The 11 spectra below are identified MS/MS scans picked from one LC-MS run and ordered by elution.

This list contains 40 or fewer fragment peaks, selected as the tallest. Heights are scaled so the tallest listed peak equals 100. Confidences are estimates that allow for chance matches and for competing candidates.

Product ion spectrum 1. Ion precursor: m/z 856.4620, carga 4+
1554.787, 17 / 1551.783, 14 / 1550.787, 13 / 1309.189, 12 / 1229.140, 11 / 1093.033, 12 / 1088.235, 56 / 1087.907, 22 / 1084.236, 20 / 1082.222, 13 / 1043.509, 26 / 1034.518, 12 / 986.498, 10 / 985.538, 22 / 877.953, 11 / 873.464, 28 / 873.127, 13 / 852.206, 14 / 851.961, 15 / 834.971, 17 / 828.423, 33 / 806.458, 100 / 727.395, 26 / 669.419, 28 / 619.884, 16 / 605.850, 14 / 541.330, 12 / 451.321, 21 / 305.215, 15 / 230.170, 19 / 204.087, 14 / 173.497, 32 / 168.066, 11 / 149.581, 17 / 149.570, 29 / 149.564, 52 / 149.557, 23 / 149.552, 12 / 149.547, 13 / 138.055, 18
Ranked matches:
1) (tmtpro)-NTEK(tmtpro)EQDSDVSEDVK(tmtpro)PEEK(tmtpro), 0.99
Chemical formula: C121[13C]28H244N28[15N]8O53
Precursor mass error: -0.5 ppm
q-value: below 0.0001
Species: Mus musculus
Labelled peaks: 305.215: intact tag; 451.321: y1; 541.330: b4(2+); 605.850: b5(2+); 619.884: y5(2+); 669.419: y6(2+); 727.395: b7(2+); 806.458: y4; 828.423: b9(2+); 834.971: y9(2+); 851.961: precursor-H2O(4+); 852.206: precursor-NH3(4+); 873.127: b15(3+); 873.464: b15(3+)+i; 877.953: b10(2+); 985.538: y12(2+); 1043.509: b13(2+); 1093.033: b14(2+); 1309.189: b15(2+)

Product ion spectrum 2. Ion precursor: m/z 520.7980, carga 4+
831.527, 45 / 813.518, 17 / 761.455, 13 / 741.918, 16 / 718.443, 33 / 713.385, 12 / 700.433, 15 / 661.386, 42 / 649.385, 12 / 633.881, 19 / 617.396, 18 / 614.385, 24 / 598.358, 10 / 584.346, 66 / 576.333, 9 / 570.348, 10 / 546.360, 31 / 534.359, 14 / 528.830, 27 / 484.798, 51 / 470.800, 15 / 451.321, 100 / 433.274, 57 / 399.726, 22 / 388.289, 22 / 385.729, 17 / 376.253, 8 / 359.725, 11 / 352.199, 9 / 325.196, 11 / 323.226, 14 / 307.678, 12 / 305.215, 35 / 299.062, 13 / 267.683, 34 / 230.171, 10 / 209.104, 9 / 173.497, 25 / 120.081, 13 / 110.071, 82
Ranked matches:
1) (tmtpro)-QIATLHAQVTDM(ox)K(tmtpro), 0.99
Chemical formula: C78[13C]14H156N20[15N]4O27S
Precursor mass error: -0.7 ppm
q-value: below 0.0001
Species: Mus musculus
Labelled peaks: 110.071: imm(H); 209.104: HA internal; 305.215: intact tag; 352.199: TLH internal; 433.274: b1; 451.321: y1; 484.798: b6(2+); 534.359: y2-CH4SO; 546.360: b2; 584.346: b8(2+); 598.358: y2; 617.396: b3; 633.881: b9(2+); 649.385: y3-CH4SO; 700.433: b4-H2O; 713.385: y3; 718.443: b4; 741.918: b11(2+); 813.518: b5-H2O; 831.527: b5

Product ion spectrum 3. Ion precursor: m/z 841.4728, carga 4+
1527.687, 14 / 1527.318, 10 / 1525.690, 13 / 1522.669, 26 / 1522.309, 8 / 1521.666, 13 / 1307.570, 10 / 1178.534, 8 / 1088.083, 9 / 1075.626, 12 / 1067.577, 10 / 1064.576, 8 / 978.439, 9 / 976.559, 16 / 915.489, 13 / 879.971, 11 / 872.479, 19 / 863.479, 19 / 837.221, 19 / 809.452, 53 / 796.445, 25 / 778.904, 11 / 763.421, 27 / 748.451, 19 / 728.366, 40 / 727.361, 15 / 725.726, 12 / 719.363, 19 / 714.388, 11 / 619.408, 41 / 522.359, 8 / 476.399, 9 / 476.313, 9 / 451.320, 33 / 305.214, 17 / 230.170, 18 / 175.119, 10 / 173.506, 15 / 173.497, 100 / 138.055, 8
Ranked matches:
1) (tmtpro)-K(tmtpro)GSAEGSSDEEGK(tmtpro)LVIDEPAK(tmtpro), 0.99
Chemical formula: C121[13C]28H248N28[15N]8O49
Precursor mass error: -3.0 ppm
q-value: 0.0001
Species: Mus musculus
Labelled peaks: 305.214: intact tag; 451.320: y1; 522.359: y2; 619.408: y3; 714.388: b9(2+); 725.726: b13(3+); 748.451: y4; 763.421: b14(3+); 778.904: b10(2+); 796.445: b15(3+); 837.221: precursor-NH3(4+); 863.479: y5; 872.479: b17(3+); 915.489: b18(3+); 976.559: y6; 1075.626: y7; 1088.083: b13(2+)

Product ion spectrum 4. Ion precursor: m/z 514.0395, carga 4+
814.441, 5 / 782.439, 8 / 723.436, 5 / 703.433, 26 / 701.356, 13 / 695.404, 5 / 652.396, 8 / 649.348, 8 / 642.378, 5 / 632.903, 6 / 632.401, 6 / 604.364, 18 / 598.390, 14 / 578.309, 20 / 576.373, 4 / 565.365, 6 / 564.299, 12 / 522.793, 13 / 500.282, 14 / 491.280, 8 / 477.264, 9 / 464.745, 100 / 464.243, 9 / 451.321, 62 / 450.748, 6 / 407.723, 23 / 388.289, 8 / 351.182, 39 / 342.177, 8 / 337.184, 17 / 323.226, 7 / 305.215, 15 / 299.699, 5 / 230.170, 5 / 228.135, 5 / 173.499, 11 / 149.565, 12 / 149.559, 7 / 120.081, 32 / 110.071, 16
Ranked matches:
1) (tmtpro)-GDSHLNVQVSNFK(tmtpro), 0.99
Chemical formula: C78[13C]14H147N21[15N]4O27
Precursor mass error: +1.9 ppm
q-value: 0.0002
Species: Mus musculus
Labelled peaks: 110.071: imm(H); 120.081: imm(F); 228.135: LN internal; 299.699: y2(2+); 305.215: intact tag; 342.177: b4-H2O(2+); 351.182: b4(2+); 407.723: b5(2+); 451.321: y1; 464.745: b6(2+); 477.264: b2; 564.299: b3; 578.309: b8(2+); 598.390: y2; 695.404: y3-NH3; 701.356: b4; 782.439: y4-NH3; 814.441: b5

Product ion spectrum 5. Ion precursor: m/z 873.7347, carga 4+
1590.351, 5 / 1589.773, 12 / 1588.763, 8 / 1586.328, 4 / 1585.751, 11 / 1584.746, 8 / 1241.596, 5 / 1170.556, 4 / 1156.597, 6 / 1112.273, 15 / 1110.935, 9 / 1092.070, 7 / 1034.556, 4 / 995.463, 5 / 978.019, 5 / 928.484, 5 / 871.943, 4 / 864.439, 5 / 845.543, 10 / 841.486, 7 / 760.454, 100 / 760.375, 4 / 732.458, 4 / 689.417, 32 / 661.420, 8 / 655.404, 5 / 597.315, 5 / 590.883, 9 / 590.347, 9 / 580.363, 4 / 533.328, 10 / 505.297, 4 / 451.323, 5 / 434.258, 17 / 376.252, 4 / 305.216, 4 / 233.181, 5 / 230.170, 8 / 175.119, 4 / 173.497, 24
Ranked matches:
1) (tmtpro)-GSAEGSSDEEGK(tmtpro)LVIDEPAK(tmtpro)EK(tmtpro), 0.90
Chemical formula: C126[13C]28H255N29[15N]8O52
Precursor mass error: -1.5 ppm
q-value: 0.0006
Species: Mus musculus
Labelled peaks: 305.216: intact tag; 451.323: y1; 580.363: y2; 590.883: y5(2+); 655.404: y6(2+); 732.458: EGK(tmtpro)L internal; 760.454: y8-H2O(2+); 871.943: b12(2+); 928.484: b13(2+); 978.019: b14(2+); 995.463: b8; 1034.556: b15(2+); 1092.070: b16(2+); 1156.597: b17(2+)

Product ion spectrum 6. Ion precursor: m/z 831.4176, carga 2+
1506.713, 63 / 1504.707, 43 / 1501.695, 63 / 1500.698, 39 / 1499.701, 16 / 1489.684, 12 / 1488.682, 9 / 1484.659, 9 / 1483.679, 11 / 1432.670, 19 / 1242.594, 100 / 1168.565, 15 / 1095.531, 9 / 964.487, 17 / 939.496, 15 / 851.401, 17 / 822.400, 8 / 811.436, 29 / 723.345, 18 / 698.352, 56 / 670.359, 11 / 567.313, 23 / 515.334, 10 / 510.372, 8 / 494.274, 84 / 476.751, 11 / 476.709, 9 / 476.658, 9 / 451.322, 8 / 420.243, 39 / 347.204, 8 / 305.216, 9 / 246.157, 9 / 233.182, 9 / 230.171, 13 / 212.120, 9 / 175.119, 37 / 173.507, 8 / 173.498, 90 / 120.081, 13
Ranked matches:
1) (tmtpro)-DFMIQGGDFTAR, 0.99
Chemical formula: C67[13C]7H113N17[15N]2O22S
Precursor mass error: +0.2 ppm
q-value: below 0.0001
Species: Mus musculus
Labelled peaks: 120.081: imm(F); 175.119: y1; 246.157: y2; 305.216: intact tag; 347.204: y3; 420.243: b1; 494.274: y4; 567.313: b2; 670.359: a3; 698.352: b3; 723.345: y7; 811.436: b4; 851.401: y8; 939.496: b5; 964.487: y9; 1095.531: y10; 1168.565: b8; 1242.594: y11

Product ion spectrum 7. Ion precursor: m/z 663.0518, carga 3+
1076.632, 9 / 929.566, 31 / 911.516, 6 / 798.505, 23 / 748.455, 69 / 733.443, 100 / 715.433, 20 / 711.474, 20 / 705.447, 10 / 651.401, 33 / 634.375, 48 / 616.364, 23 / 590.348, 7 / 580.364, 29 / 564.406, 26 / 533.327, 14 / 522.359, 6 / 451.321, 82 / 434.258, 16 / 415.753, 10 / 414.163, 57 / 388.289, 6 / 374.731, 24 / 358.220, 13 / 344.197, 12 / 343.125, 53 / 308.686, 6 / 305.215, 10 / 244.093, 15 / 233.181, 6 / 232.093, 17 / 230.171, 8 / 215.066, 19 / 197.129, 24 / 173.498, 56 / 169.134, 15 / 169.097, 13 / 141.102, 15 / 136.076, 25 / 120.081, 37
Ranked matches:
1) (tmtpro)-EVTVPVFYPAEK(tmtpro), 0.99
Chemical formula: C82[13C]14H149N15[15N]4O25
Precursor mass error: +0.6 ppm
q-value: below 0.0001
Species: Mus musculus
Labelled peaks: 120.081: imm(F); 136.076: imm(Y); 141.102: PA-CO internal; 169.097: PA internal; 169.134: VP-CO internal; 197.129: VP internal; 305.215: intact tag; 344.197: PVF internal; 374.731: y4(2+); 434.258: b1; 451.321: y1; 533.327: b2; 580.364: y2; 616.364: b3-H2O; 634.375: b3; 651.401: y3; 705.447: a4; 715.433: b4-H2O; 733.443: b4; 748.455: y4; 911.516: y5; 929.566: b6; 1076.632: b7

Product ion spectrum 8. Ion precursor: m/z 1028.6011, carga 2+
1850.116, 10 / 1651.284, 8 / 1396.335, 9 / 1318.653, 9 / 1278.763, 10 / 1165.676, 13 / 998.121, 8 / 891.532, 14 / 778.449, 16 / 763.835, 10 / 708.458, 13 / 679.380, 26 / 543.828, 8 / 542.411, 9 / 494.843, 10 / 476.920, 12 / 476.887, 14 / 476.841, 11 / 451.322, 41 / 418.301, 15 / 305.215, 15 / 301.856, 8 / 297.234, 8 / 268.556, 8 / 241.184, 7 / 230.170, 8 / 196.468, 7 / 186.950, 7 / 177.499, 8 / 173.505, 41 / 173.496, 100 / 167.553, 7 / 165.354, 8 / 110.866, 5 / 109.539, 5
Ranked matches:
1) (tmtpro)-C(cam)LTVLSLQESGLK(tmtpro), 0.85
2) none of these, 0.15
Chemical formula: C78[13C]14H160N18[15N]4O27S
Precursor mass error: -0.9 ppm
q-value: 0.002
Species: Mus musculus
Labelled peaks: 305.215: intact tag; 451.322: y1; 679.380: b3; 708.458: y4; 778.449: b4; 891.532: b5; 1165.676: y8; 1278.763: y9

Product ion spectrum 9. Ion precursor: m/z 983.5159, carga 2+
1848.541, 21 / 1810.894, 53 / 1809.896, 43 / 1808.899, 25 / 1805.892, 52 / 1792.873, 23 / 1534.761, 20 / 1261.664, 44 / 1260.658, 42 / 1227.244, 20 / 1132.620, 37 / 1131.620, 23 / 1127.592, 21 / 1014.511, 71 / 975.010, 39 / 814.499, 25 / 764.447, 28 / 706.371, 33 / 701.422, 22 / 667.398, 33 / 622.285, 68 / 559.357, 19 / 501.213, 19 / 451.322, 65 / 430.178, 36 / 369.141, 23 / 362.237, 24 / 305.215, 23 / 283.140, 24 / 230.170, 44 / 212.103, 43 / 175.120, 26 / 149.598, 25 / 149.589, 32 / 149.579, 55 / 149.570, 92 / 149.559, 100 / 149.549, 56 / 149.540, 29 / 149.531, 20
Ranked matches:
1) (tmtpro)-GAGTDEGC(cam)LIEILASR, 0.90
Chemical formula: C76[13C]7H141N21[15N]2O29S
Precursor mass error: +0.5 ppm
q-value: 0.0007
Species: Mus musculus
Labelled peaks: 175.120: y1; 305.215: intact tag; 362.237: b1; 559.357: y5; 706.371: b5; 975.010: precursor-NH3(2+); 1131.620: y10; 1260.658: y11; 1261.664: y11+i

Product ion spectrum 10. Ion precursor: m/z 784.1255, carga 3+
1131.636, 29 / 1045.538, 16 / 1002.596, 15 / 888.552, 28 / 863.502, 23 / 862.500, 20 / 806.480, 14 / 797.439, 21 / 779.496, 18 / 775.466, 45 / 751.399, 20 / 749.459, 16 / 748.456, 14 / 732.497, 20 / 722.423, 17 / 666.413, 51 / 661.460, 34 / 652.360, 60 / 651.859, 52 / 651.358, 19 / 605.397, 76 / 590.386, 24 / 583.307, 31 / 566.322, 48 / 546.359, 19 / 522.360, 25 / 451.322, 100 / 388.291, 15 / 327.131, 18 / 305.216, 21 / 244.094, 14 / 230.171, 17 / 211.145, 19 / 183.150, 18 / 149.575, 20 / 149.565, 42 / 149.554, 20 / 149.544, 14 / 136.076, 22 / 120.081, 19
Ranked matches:
1) (tmtpro)-LQTQLNELQAQLSQK(tmtpro), 0.99
Chemical formula: C90[13C]14H178N24[15N]4O32
Precursor mass error: +1.4 ppm
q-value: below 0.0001
Species: Mus musculus
Labelled peaks: 305.216: intact tag; 451.322: y1; 546.359: b2; 666.413: y3; 775.466: b4; 779.496: y4; 888.552: b5; 1002.596: b6; 1131.636: b7
Likely interfering peptide: (tmtpro)-TLASAGGPDNLVLLDPGK(tmtpro) [z=3] - 590.386: b3; 605.397: y3; 748.456: b5; 862.500: b7

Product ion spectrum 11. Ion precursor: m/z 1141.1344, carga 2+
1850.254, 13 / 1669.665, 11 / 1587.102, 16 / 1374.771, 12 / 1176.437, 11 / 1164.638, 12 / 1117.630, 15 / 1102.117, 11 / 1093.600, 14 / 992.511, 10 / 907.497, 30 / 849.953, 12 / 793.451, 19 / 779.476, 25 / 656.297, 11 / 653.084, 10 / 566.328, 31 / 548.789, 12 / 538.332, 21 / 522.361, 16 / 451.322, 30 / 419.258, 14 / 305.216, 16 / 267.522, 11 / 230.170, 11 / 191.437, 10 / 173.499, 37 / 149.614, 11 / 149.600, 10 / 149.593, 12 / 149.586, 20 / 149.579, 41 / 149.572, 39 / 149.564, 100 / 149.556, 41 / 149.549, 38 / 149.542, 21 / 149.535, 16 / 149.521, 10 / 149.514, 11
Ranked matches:
1) (tmtpro)-NFINNPLAQADWAAK(tmtpro), 0.99
Chemical formula: C92[13C]14H163N23[15N]4O28
Precursor mass error: +1.3 ppm
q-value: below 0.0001
Species: Mus musculus
Labelled peaks: 305.216: intact tag; 419.258: b1; 451.322: y1; 522.361: y2; 538.332: a2; 566.328: b2; 779.476: y4; 793.451: b4; 849.953: y13-NH3(2+); 907.497: b5; 1093.600: y7; 1117.630: b7; 1164.638: y8; 1374.771: y10

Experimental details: This sample is of Mus musculus origin. The protease used was trypsin. How were the spectra acquired? On Orbitrap Fusion, using HCD.